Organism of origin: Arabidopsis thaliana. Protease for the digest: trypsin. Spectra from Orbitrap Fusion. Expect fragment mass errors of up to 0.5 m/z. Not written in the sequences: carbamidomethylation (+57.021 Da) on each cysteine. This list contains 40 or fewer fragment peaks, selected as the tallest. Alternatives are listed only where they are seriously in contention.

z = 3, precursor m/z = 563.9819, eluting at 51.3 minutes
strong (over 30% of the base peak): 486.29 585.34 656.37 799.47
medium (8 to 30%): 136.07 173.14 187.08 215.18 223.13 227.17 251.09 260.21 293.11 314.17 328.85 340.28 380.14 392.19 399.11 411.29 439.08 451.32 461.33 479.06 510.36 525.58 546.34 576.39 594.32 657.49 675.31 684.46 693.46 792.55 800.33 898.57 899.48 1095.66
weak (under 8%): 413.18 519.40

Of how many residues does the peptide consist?
15 residues in total.

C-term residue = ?
The residue is lysine (K).

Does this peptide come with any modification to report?
No reportable modification.

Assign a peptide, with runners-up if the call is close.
{"TLSYEVVVDVVPELK": 0.99}

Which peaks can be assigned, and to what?
260.21 y2 +LK, 486.29 y4 +PE, 585.34 y5 +V, 293.11 y5++, 684.46 y6 +V, 799.47 y7 +D, 898.57 y8 +V, 215.18 b2 +TL, 594.32 b5 +SYE, 693.46 b6 +V, 792.55 b7 +V, 576.39 b5-H2O, 675.31 b6-H2O, 187.08 a2, 136.07 Imm-Y, 800.33 y7 13C, 899.48 y8 13C

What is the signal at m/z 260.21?
The signal at m/z 260.21 is annotated y2: the last 2 residues (LK), charge 1+.